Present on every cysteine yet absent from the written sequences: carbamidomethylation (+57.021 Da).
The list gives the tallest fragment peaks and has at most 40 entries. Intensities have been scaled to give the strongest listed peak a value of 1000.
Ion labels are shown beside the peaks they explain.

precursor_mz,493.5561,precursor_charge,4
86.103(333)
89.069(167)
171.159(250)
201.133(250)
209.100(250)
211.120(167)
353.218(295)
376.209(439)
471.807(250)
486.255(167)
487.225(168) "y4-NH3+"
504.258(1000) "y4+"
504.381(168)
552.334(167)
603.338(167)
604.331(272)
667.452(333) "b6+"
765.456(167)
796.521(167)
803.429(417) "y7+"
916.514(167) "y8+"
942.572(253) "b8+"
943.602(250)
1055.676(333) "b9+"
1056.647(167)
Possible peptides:
1) VVNKLIQFLISLVQSNR (fairly high)
PTMs: none | Elemental formula: C90H155N25O24 | Explained intensity: 40% | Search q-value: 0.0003 | From protein: Heat shock factor protein 1 (HSF1, Q00613) | Protein's organism: Homo sapiens | Neutral mass: 1970.195 Da

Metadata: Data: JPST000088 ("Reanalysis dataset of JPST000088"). Sample source (organism): Homo sapiens. The peptides come from proteins digested with trypsin. The measurements were made on TripleTOF 5600.